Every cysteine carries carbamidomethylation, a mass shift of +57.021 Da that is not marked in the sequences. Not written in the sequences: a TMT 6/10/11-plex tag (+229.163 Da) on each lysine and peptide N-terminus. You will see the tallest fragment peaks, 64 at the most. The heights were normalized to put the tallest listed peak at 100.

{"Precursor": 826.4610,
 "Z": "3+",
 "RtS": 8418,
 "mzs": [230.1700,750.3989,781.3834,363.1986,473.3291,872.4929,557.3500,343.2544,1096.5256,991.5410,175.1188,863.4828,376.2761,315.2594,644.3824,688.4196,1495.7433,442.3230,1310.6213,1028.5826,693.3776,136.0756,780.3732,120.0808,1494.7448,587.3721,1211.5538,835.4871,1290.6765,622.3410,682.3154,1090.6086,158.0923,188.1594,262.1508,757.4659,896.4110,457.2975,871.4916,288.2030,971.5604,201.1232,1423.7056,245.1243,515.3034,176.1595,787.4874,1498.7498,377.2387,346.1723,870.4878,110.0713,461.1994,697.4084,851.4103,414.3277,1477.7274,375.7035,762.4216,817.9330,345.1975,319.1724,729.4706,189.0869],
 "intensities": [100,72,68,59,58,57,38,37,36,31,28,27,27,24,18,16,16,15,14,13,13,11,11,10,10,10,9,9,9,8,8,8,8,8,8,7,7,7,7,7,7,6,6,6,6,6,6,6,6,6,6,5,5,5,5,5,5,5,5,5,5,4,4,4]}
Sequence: FTGSAGIQVVGDDLTVTNPK
Reliability: high, 99%
Molecular formula: C104[13C]8H183N25[15N]2O35
Precursor error: +1.3 ppm
Explained intensity: 38%
Bonds covered: 12 of 19
Protein: phosphopyruvate hydratase (ENO1, A0A0B8RSY9)
Measured neutral mass: 2476.361 Da
Peaks accounted for: 376.28 (y1 +K), 473.33 (y2 +P), 587.37 (y3 +N), 688.42 (y4 +T), 787.49 (y5 +V), 377.24 (b1 +F), 622.34 (b4 +TGS), 693.38 (b5 +A), 750.40 (b6 +G), 863.48 (b7 +I), 991.54 (b8 +Q), 1090.61 (b9 +V), 835.49 (a7), 120.08 (F immonium), 230.17 (intact tag)
Another precursor seems to contribute: LVDSLDVGFDTSR [z=2] - 175.12 (y1), 262.15 (y2), 363.20 (y3), 442.32 (b2), 557.35 (b3), 644.38 (b4), 682.32 (y6), 757.47 (b5), 781.38 (y7), 872.49 (b6), 896.41 (y8), 971.56 (b7), 1028.58 (b8), 1096.53 (y10), 1211.55 (y11), 1290.68 (b10), 1310.62 (y12)

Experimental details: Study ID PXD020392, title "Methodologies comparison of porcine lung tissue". This sample is of Sus scrofa domesticus origin. Recorded for this sample: material: lung tissue; tmt mix: control and hydrogen sulfide inhalation lung samples; fraction: fraction 4. Digestion: trypsin. For these measurements the instrument was Orbitrap Fusion Lumos and fragmentation was done by HCD.